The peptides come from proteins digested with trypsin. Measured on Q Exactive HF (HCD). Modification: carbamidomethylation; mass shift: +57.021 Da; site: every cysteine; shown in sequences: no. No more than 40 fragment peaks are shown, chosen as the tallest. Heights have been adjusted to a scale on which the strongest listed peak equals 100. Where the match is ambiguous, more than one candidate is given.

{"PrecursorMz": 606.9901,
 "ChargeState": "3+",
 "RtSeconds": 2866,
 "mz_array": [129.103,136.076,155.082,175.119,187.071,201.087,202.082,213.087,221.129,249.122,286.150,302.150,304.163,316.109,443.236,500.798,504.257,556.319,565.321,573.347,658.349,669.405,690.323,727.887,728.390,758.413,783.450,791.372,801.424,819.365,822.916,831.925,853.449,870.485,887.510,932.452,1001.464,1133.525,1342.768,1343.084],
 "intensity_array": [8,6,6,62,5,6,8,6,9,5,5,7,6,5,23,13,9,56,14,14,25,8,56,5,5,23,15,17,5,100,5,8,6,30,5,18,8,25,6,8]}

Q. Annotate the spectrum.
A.
* 175.12 = y1+
* 304.16 = y2+
* 573.35 = y4+
* 887.51 = y7+
* 500.80 = y8++
* 565.32 = y9++
* 658.35 = y11++
* 201.09 = b2+
* 504.26 = b4+
* 690.32 = b6+
* 819.37 = b7+
* 932.45 = b8+
* 1133.53 = b10+
* 822.92 = b14++
* 286.15 = y2-H2O+
* 443.24 = y3-NH3+
* 556.32 = y4-NH3+
* 669.41 = y5-NH3+
* 783.45 = y6-NH3+
* 870.49 = y7-NH3+
* 727.89 = y12-NH3++
* 801.42 = y13-NH3++
* 1001.46 = b9-H2O+
* 791.37 = a7+
* 187.07 = internal-AD
* 202.08 = internal-SN
* 221.13 = internal-TF-CO
* 249.12 = internal-TF
* 728.39 = y12-NH3++ 13C

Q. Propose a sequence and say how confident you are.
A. (+42.01)-GTFRADEISNIIRER
Match probability: 99%

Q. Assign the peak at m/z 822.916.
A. The annotation at m/z 822.916 is b14++, which stands for the first 14 residues (GTFRADEISNIIRE), charge 2+.

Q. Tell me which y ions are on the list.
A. y1, y2, y4, y7, y8, y9 and y11.

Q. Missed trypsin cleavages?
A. After R4 and R13; 2 in total.

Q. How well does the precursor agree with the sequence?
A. Taking 606.9867 as the calculated m/z, the error equals +5.5 ppm.